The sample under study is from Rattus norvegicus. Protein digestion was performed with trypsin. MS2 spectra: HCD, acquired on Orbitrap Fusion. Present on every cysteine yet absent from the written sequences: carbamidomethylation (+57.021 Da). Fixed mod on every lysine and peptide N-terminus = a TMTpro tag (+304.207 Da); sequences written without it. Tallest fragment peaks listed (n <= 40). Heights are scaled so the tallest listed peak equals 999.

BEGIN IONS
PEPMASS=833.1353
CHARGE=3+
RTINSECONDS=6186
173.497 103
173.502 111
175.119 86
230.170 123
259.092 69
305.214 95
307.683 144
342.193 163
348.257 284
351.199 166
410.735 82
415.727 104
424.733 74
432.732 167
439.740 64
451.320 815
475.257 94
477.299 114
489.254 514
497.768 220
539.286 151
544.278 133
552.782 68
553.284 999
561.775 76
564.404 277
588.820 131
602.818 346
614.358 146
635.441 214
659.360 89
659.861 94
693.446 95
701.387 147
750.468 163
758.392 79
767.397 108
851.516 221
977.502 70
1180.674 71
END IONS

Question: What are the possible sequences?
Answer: TAHSFEQVLTDITDAIK 0.99

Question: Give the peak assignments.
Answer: 305.214 = cleaved tag, 307.683 = b3++, 342.193 = b4-H2O++, 351.199 = b4++, 415.727 = b5-H2O++, 424.733 = b5++, 451.320 = y1+, 477.299 = b2+, 489.254 = b6++, 544.278 = b7-H2O++, 553.284 = b7++, 564.404 = y2+, 602.818 = b8++, 614.358 = b3+, 635.441 = y3+, 659.360 = b9++, 659.861 = b9++ M+1, 701.387 = b4+, 750.468 = y4+, 758.392 = b11-H2O++, 767.397 = b11++, 851.516 = y5+, 977.502 = b6+, 1180.674 = y8+